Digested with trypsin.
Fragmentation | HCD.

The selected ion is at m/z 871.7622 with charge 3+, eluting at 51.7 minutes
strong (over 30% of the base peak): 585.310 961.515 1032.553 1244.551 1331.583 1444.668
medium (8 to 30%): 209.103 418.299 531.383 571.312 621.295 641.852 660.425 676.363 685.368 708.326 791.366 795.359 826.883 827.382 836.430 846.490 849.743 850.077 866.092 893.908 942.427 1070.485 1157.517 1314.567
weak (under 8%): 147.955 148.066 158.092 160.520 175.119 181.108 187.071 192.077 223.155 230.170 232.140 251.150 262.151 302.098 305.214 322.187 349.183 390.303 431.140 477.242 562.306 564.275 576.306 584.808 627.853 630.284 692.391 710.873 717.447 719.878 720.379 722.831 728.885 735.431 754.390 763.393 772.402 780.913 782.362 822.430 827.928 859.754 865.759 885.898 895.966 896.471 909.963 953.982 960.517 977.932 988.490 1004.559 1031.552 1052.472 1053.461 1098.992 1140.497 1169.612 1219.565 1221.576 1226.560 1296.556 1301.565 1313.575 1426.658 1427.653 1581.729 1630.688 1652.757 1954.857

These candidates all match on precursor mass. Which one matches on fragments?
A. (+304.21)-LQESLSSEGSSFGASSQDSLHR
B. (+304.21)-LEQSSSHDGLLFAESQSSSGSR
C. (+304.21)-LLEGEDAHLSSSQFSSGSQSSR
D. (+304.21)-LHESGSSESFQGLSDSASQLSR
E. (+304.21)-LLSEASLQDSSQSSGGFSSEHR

(+304.21)-LLEGEDAHLSSSQFSSGSQSSR, candidate C.

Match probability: 0.99
Peak annotations:
175.119 → y1
262.151 → y2
349.183 → y3
477.242 → y4
564.275 → y5
621.295 → y6
708.326 → y7
795.359 → y8
942.427 → y9
1070.485 → y10
1157.517 → y11
1244.551 → y12
1331.583 → y13
1444.668 → y14
722.831 → y14^2
1581.729 → y15
791.366 → y15^2
1652.757 → y16
826.883 → y16^2
418.299 → b1
531.383 → b2
660.425 → b3
717.447 → b4
846.490 → b5
961.515 → b6
1032.553 → b7
1169.612 → b8
585.310 → b8^2
641.852 → b9^2
685.368 → b10^2
728.885 → b11^2
772.402 → b12^2
836.430 → b13^2
909.963 → b14^2
158.092 → y1-NH3
1052.472 → y10-H2O
1053.461 → y10-NH3
1140.497 → y11-NH3
1313.575 → y13-H2O
1314.567 → y13-NH3
1426.658 → y14-H2O
782.362 → y15-H2O^2
576.306 → b8-H2O^2
676.363 → b10-H2O^2
719.878 → b11-H2O^2
763.393 → b12-H2O^2
988.490 → b16-NH3^2
390.303 → a1
1004.559 → a7
865.759 → prec-H2O^3
866.092 → prec-NH3^3
181.108 → internal AH-CO
187.071 → internal EG
209.103 → internal AH
223.155 → internal HL-CO
251.150 → internal HL
302.098 → internal GED
322.187 → internal AHL
431.140 → internal EGED
305.214 → whole tag
720.379 → b11-H2O^2 isotope
1427.653 → y14-H2O isotope